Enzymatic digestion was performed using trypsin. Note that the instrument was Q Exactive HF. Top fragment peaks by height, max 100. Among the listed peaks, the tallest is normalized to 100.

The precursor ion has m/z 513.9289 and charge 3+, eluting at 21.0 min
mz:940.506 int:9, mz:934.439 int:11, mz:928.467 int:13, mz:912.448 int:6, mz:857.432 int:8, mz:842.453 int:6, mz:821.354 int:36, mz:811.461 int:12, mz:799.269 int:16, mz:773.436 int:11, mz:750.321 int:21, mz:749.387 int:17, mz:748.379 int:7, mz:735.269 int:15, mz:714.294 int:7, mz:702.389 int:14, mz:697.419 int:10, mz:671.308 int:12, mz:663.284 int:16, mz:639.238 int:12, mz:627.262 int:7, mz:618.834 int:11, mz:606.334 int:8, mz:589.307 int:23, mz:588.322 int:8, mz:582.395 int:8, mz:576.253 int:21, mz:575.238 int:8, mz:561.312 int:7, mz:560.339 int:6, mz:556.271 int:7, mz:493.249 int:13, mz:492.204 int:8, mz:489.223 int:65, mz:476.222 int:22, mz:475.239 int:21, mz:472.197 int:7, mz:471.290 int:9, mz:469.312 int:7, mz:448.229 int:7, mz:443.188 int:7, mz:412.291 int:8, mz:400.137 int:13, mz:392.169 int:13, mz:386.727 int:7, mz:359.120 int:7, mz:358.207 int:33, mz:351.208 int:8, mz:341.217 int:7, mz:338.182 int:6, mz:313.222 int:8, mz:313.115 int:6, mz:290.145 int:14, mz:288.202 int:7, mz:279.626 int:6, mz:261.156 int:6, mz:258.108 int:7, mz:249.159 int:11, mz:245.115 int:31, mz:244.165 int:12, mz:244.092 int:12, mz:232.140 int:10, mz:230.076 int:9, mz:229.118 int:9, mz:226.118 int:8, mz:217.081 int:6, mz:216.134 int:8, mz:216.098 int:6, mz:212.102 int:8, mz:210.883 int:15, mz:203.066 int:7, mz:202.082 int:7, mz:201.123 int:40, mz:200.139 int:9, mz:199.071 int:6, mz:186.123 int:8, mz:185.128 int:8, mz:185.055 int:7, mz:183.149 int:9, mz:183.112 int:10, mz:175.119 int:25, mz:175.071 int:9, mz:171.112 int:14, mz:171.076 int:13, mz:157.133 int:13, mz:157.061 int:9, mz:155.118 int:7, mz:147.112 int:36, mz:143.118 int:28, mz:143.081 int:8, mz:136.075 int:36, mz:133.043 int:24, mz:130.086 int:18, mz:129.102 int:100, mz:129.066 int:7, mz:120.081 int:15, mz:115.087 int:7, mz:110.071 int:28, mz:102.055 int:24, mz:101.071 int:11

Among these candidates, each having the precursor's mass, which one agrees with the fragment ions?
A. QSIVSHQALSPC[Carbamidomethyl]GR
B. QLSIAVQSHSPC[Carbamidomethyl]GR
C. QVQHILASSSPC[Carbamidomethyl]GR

C, that is, QVQHILASSSPC[Carbamidomethyl]GR. Count of matched b and y ions: 7 for A, 6 for B and 12 for C.

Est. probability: 0.99
Interpreted peaks: y1 (175.119), y2 (232.140), y3 (392.169), y4 (489.223), y4^2+ (245.115), y5 (576.253), y6 (663.284), y7 (750.321), y8 (821.354), y9 (934.439), b4 (493.249), b5 (606.334), y4-NH3 (472.197), y5-H2O^2+ (279.626), b3-H2O (338.182), b4-H2O (475.239), b4-NH3 (476.222), b5-H2O (588.322), b5-NH3 (589.307), b6-NH3 (702.389), b6-H2O^2+ (351.208), b7-H2O^2+ (386.727), a1 (101.071), a2 (200.139), Imm-H (110.071), Imm-C(cam) (133.043)